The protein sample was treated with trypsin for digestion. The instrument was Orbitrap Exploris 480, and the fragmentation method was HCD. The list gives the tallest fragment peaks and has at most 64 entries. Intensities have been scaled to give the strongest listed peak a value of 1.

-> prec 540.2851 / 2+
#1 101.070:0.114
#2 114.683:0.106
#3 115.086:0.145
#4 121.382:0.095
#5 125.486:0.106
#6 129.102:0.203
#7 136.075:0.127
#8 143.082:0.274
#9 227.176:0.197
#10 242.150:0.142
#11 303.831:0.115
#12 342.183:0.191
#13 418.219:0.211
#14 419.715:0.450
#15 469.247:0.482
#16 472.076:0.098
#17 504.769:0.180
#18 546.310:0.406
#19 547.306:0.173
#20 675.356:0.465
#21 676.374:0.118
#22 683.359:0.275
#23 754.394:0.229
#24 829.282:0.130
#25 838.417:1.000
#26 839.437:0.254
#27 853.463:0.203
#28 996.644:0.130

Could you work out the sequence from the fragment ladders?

The precursor m/z of 540.2851 at charge 2+ translates to a neutral mass of 1078.556 Da.

y-ion ladder, read starting at the C-terminus, from H2O plus a proton (19.018):
y ion 418.219: +399.201 = an open gap
y ion 546.310: +128.091 = K
y ion 675.356: +129.046 = E
y ion 838.417: +163.061 = Y
Remaining mass between the last y ion and MH+: 241.15 = perhaps L/I + Q (order unknown)

Reading the b ions from the N-terminus, with a proton (1.007) as the start:
b2 143.082: +142.075 = perhaps A + A
b3 242.150: +99.068 = V

These singly charged ions give only part of the sequence: <gap 142.075>VYEK<gap 399.201>.

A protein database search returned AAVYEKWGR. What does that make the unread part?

The gap of 142.075 is AA, calculated 142.074.
The gap of 399.201 is WGR, calculated 399.202.
Calculated mass 1078.556 Da; observed 1078.556 Da.

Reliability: 0.99
Assigned peaks: {"y3": 418.22, "y4": 546.31, "y5": 675.36, "y6": 838.42, "y6++": 419.72, "y7++": 469.25, "y8++": 504.77, "b2": 143.08, "b3": 242.15, "a2": 115.09, "immonium Y": 136.08}